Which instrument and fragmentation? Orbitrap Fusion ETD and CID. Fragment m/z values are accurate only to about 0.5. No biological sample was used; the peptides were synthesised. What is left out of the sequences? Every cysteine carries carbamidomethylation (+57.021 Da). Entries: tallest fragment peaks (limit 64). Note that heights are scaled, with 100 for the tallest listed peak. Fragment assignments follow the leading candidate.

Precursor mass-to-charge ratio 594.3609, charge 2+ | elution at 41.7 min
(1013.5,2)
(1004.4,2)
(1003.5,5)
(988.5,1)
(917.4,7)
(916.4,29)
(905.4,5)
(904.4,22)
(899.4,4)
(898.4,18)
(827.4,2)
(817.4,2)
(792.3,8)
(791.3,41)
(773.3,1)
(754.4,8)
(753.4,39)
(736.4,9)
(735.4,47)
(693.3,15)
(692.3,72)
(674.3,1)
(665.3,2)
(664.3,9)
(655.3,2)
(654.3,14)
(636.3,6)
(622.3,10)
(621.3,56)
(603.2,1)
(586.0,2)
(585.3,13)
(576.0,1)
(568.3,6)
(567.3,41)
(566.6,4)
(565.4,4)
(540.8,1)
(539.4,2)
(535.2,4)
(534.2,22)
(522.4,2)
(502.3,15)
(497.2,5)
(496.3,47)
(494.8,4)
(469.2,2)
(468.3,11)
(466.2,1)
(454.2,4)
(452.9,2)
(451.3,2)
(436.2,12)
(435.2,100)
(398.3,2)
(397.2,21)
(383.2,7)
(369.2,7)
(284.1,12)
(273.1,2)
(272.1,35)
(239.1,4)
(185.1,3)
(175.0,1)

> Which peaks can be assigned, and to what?
272.1 (y2); 435.2 (y3); 534.2 (y4); 621.3 (y5); 692.3 (y6); 791.3 (y7); 904.4 (y8); 1003.5 (y9); 502.3 (y9++); 185.1 (b2); 284.1 (b3); 397.2 (b4); 496.3 (b5); 567.3 (b6); 654.3 (b7); 753.4 (b8); 916.4 (b9); 1013.5 (b10); 674.3 (y6-H2O); 636.3 (b7-H2O); 735.4 (b8-H2O); 898.4 (b9-H2O); 369.2 (a4); 468.3 (a5); 539.4 (a6); 585.3 (precursor-H2O++); 398.3 (b4 M+1); 436.2 (y3 M+1); 497.2 (b5 M+1); 535.2 (y4 M+1); 568.3 (b6 M+1); 622.3 (y5 M+1); 655.3 (b7 M+1); 693.3 (y6 M+1); 736.4 (b8-H2O M+1); 754.4 (b8 M+1); 792.3 (y7 M+1); 899.4 (b9-H2O M+1); 905.4 (y8 M+1); 917.4 (b9 M+1); 1004.4 (y9 M+1)

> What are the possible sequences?
LAVLVASVYPR (very strong, 99%)

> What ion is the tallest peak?
m/z 435.2, ion y3, the last 3 residues (YPR), charge 1+.